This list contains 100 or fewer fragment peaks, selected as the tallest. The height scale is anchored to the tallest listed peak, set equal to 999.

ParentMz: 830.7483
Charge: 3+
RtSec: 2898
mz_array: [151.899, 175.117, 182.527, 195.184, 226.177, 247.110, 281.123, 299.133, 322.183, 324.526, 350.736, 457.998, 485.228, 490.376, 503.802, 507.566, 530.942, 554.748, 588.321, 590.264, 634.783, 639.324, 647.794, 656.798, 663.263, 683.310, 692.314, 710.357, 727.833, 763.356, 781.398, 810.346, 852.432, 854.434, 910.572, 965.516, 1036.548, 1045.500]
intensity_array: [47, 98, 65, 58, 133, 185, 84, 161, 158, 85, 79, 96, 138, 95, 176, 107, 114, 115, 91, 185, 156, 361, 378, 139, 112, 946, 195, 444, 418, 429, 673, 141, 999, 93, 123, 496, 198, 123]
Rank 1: VSPSNPGSDVAAETAAALAAASMVFR [0.90]
Mods: none; Formula: C106H172N30O37S; Theoretical neutral mass: 2489.2220 Da; Precursor error: +0.4 ppm; Share of listed intensity explained: 44%; Bond coverage: 9 of 25
Ions assigned: 175.117 is y1, 281.123 is internal PSN-H2O, 299.133 is internal PSN, 322.183 is y2, 485.228 is b5, 639.324 is y5, 710.357 is y6, 781.398 is y7, 852.432 is y8, 965.516 is y9, 1036.548 is y10

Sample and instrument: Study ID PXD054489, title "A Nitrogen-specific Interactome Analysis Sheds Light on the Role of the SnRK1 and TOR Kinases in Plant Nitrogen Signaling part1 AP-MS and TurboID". The sample analysed here came from Arabidopsis thaliana. The proteins underwent trypsin digestion. Spectra were acquired on Q Exactive.